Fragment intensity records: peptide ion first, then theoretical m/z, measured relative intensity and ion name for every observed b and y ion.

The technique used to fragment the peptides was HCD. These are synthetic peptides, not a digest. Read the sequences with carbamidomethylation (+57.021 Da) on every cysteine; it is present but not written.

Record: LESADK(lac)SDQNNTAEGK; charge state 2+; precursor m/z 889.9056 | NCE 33
147.113	24	y1
204.134	82	y2
243.134	86	b2
330.166	38	b3
333.177	42	y3
404.214	63	y4
505.262	30	y5
516.230	18	b5
619.305	29	y6
733.348	33	y7
861.406	37	y8
976.433	51	y9
1046.464	19	b9
1063.465	100	y10
1263.581	31	y11
1378.608	23	y12
1536.677	15	y14

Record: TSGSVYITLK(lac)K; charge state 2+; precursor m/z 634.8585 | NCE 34
147.113	34	y1
189.087	42	b2
246.108	6	b3
333.140	15	b4
347.229	66	y2
432.209	5	b5
460.313	26	y3
561.361	62	y4
674.445	48	y5
837.508	100	y6
936.576	22	y7
1023.608	12	y8
1080.630	36	y9
1167.662	8	y10

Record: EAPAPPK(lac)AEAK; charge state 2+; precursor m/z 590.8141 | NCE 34
147.113	4	y1
201.087	7	b2
218.150	10	y2
298.140	5	b3
347.193	1	y3
358.203	4	y6++
369.177	2	b4
382.203	1	b7++
406.729	100	y7++
418.230	3	y4
442.248	1	y8++
490.774	8	y9++
618.346	4	y5
715.398	23	y6
763.398	2	b7
812.451	99	y7
834.436	1	b8
883.488	12	y8
980.541	11	y9

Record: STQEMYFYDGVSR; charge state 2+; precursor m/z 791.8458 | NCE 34
175.119	71	y1
189.087	11	b2
262.151	14	y2
317.146	13	b3
418.241	96	y4
446.188	25	b4
533.268	14	y5
696.331	42	y6
843.400	97	y7
1006.463	100	y8
1137.503	70	y9
1266.546	57	y10
1394.604	10	y11

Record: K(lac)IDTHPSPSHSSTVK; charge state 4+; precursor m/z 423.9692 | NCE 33
147.113	100	y1
246.181	20	y2
314.207	51	b2
329.680	25	y6++
334.174	18	b5++
342.845	15	y10+++
347.229	19	y3
373.196	14	y7++
388.532	13	y11+++
421.722	79	y8++
429.234	54	b3
434.261	33	y4
460.557	17	y13+++
465.238	50	y9++
498.251	14	y14+++
513.764	38	y10++
518.259	11	b9++
521.293	75	y5
530.282	25	b4
586.788	15	b10++
658.352	35	y6
667.341	18	b5
745.384	27	y7
842.437	74	y8
929.469	12	y9
1026.521	21	y10

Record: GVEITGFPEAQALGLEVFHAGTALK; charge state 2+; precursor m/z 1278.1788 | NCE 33
147.113	12	y1
157.097	67	b2
260.197	8	y2
286.140	78	b3
331.234	5	y3
399.224	17	b4
432.282	6	y4
489.303	24	y5
500.271	11	b5
557.293	15	b6
560.340	36	y6
697.399	55	y7
704.361	22	b7
844.468	44	y8
926.502	24	y18++
943.536	29	y9
1000.036	7	y19++
1001.494	5	b10
1072.579	35	y10
1185.663	13	y11
1242.684	79	y12
1355.768	50	y13
1426.805	48	y14
1554.864	16	y15
1625.901	21	y16
1754.944	9	y17
1851.996	100	y18

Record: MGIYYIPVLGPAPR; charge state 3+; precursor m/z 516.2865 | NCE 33
175.119	29	y1
220.634	21	y4++
272.172	12	y2
343.209	14	y3
403.748	10	y8++
440.262	42	y4
497.283	100	y5
610.367	96	y6
628.280	38	b5
709.436	14	y7
741.364	17	b6
806.488	58	y8